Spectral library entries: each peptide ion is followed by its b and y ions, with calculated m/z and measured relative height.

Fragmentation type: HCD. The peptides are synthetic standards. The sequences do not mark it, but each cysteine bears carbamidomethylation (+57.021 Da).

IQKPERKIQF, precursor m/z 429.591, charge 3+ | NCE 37
166.086  2300 [y1+]
242.150  900 [b2+]
294.145  400 [y2+]
440.772  700 [b7++]
459.264  1500 [y7++]
523.311  900 [y8++]
535.324  300 [y4+]
587.341  200 [y9++]
691.425  700 [y5+]
752.441  1700 [b6+]
820.468  600 [y6+]
880.536  500 [b7+]
917.520  9999 [y7+]
1045.615  100 [y8+]

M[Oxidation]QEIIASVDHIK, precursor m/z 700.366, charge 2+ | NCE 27
147.113  500 [y1+]
260.197  600 [y2+]
276.101  5800 [b2+]
397.256  1700 [y3+]
405.144  6899 [b3+]
441.756  100 [y8++]
512.283  1300 [y4+]
518.228  4899 [b4+]
570.771  900 [b10++]
611.351  800 [y5+]
626.848  200 [y11++]
627.313  500 [b11++]
631.312  1400 [b5+]
698.383  3798 [y6+]
702.349  600 [b6+]
769.420  7900 [y7+]
789.381  200 [b7+]
882.504  9999 [y8+]
995.588  6098 [y9+]
1003.477  300 [b9+]
1124.631  6098 [y10+]
1140.535  300 [b10+]
1252.690  600 [y11+]
1253.620  400 [b11+]

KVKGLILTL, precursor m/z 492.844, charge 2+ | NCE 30
132.102  2199 [y1+]
228.171  500 [b2+]
233.150  9999 [y2+]
320.231  400 [b6++]
346.234  500 [y3+]
356.266  500 [b3+]
376.773  900 [b7++]
427.297  1800 [b8++]
526.371  1300 [b5+]
639.455  3798 [b6+]
752.539  5898 [b7+]
757.518  600 [y7+]
853.587  1500 [b8+]
856.587  400 [y8+]

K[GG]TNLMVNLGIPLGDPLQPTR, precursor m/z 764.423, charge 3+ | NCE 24
356.211  200 [y6++]
373.219  900 [y3+]
458.236  400 [b3+]
501.278  200 [y4+]
514.781  500 [b8++]
543.292  1899 [b9++]
547.304  9999 [y10++]
571.320  200 [b4+]
599.834  500 [b10++]
603.846  400 [y11++]
648.361  300 [b11++]
702.360  300 [b5+]
711.415  2099 [y6+]
801.429  500 [b6+]
826.442  400 [y7+]
883.463  1600 [y8+]
915.472  600 [b7+]
996.547  400 [y9+]
1028.556  300 [b8+]
1085.577  3798 [b9+]
1093.600  9101 [y10+]
1198.661  4199 [b10+]
1206.684  100 [y11+]
1263.706  200 [y12+]

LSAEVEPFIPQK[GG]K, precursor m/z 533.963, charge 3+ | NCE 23
201.123  1000 [b2+]
307.685  5698 [y4++]
364.227  600 [y5++]
389.251  200 [y2+]
401.203  300 [b4+]
486.287  1600 [y7++]
500.271  400 [b5+]
517.309  200 [y3+]
550.809  200 [y8++]
600.343  300 [y9++]
614.362  9999 [y4+]
629.314  900 [b6+]
664.864  300 [y10++]
700.383  1800 [y11++]
726.367  600 [b7+]
743.899  1100 [y12++]
873.435  3401 [b8+]
971.567  600 [y7+]
986.519  500 [b9+]

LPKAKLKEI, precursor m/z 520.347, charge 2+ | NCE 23
132.102  500 [y1+]
211.144  900 [b2+]
261.145  400 [y2+]
339.239  300 [b3+]
389.239  300 [y3+]
390.279  600 [b7++]
415.279  4899 [y7++]
454.800  4599 [b8++]
463.805  9999 [y8++]
502.324  300 [y4+]
538.371  400 [b5+]
630.419  400 [y5+]
651.455  600 [b6+]
701.456  1200 [y6+]
779.550  1300 [b7+]
829.551  1899 [y7+]
926.603  700 [y8+]

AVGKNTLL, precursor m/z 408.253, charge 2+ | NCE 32
132.102  9501 [y1+]
171.113  6601 [b2+]
228.134  300 [b3+]
245.186  1100 [y2+]
286.164  300 [b6++]
356.229  800 [b4+]
372.734  200 [y7++]
460.277  300 [y4+]
470.272  2300 [b5+]
571.320  9999 [b6+]
588.372  600 [y5+]
645.393  8398 [y6+]
684.404  1400 [b7+]
744.461  600 [y7+]

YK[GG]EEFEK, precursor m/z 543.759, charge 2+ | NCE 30
147.113  3601 [y1+]
276.155  1400 [y2+]
406.208  1700 [b2+]
423.224  2099 [y3+]
462.227  1600 [y6++]
535.251  1700 [b3+]
552.266  1700 [y4+]
664.294  1300 [b4+]
681.309  9999 [y5+]
811.362  1100 [b5+]
923.447  3899 [y6+]
940.405  1200 [b6+]